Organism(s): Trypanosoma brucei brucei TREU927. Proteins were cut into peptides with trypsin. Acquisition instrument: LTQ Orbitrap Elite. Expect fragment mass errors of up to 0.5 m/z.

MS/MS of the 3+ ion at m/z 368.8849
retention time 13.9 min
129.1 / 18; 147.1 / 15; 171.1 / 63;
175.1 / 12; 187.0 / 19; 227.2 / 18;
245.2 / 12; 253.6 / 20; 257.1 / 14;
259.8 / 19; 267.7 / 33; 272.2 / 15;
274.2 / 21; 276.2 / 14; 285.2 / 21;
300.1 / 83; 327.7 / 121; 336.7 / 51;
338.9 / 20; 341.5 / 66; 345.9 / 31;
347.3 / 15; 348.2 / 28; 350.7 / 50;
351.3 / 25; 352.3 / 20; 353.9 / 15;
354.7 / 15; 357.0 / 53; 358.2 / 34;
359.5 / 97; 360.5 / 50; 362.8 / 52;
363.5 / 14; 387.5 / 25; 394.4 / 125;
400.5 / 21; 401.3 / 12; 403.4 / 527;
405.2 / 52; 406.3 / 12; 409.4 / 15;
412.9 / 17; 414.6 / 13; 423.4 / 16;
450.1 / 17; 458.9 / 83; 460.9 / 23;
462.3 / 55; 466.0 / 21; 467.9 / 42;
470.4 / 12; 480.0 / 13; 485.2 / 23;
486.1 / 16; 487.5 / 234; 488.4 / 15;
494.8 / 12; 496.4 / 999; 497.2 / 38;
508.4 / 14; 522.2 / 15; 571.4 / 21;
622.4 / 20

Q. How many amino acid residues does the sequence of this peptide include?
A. Its length is 10 residues.

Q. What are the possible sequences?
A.
* IGEPHTIPIK: 99%

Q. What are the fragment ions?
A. 571.4 (y5), 403.4 (y7 2+), 467.9 (y8 2+), 496.4 (y9 2+), 171.1 (b2), 300.1 (b3), 267.7 (b5 2+), 394.4 (y7-H2O 2+), 458.9 (y8-H2O 2+), 487.5 (y9-H2O 2+)